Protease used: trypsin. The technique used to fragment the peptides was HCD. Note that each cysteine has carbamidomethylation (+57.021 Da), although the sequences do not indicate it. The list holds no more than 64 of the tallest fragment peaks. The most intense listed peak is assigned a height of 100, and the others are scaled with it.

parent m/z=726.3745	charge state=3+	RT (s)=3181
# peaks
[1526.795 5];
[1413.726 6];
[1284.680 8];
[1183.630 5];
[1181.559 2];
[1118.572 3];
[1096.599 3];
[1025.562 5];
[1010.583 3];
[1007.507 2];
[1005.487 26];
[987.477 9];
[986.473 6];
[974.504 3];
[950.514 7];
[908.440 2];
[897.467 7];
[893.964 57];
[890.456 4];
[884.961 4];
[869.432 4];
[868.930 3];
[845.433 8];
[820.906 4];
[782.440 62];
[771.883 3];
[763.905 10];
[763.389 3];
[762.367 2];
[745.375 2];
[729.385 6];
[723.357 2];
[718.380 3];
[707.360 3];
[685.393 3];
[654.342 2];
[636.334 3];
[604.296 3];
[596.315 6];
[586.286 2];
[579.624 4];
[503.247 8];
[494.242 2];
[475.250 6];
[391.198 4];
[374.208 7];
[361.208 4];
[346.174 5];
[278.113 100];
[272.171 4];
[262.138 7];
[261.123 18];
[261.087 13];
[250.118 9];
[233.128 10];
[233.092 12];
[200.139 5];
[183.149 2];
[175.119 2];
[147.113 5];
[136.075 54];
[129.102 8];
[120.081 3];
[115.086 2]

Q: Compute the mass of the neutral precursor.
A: Neutral mass: 2176.102 Da; formula: (m/z − 1.00728) × 3.

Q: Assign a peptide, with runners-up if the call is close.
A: YNIPYIETSAKDPPLNVDK (confidence 99%)

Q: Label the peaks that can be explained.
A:
ion	m/z
y1	147.113
y2	262.138
y3	361.208
y4	475.250
y6	685.393
y7	782.440
y8	897.467
y9	1025.562
y10	1096.599
y11	1183.630
y12	1284.680
y13	1413.726
y13++	707.360
y14	1526.795
y14++	763.905
y15++	845.433
y16++	893.964
y16+++	596.315
y17++	950.514
b2	278.113
b3	391.198
y1-H2O	129.102
y16-H2O++	884.961
b2-NH3	261.087
a2	250.118
int AK	200.139
int PY-CO	233.128
int PY	261.123
int IPY	374.208
int PYIE	503.247
int PYIET	604.296
int PPLNVD	636.334
imm Y	136.075